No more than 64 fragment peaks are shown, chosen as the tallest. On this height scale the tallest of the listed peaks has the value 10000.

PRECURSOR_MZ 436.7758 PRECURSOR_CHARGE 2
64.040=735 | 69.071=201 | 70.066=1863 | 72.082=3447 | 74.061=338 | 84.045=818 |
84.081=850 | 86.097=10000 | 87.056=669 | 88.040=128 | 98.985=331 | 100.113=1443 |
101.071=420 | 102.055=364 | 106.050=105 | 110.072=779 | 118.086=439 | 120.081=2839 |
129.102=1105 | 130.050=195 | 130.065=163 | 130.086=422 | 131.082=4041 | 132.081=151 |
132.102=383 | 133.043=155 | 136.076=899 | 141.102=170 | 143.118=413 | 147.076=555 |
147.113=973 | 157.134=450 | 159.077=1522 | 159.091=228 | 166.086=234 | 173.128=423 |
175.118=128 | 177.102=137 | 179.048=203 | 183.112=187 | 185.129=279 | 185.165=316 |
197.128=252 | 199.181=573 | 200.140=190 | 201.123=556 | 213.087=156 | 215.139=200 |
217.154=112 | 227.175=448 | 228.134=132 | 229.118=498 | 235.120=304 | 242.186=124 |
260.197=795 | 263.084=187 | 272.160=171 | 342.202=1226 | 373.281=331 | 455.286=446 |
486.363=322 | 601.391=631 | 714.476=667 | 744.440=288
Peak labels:
147.113 → y1
260.197 → y2
373.281 → y3
486.363 → y4
601.391 → y5
714.476 → y6
159.077 → b2
272.160 → b3
129.102 → y1-H2O
130.086 → y1-NH3
242.186 → y2-H2O
131.082 → a2
157.134 → internal AL-CO
185.129 → internal AL
199.181 → internal IL-CO
201.123 → internal LD-CO
227.175 → internal IL
229.118 → internal LD
342.202 → internal LDI
455.286 → internal LDIL
84.081 → immonium K-NH3
86.097 → immonium L/I
88.040 → immonium D
Leading candidate: SALDILIK
P(correct): 99%
Calculated monoisotopic mass: 871.5379 Da
Precursor error: -0.9 ppm
Protein's organism: Mus musculus
Observed mass: 871.537 Da
Order not shown by the fragments: S1-A2

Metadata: The sample comes from Mus musculus. Sample details: strain: NOD; material: pancreatic islets. Cleavage enzyme: trypsin. Which instrument? timsTOF. Peaks come from MaxQuant's processed lists, in which most multiply charged fragments are given as 1+.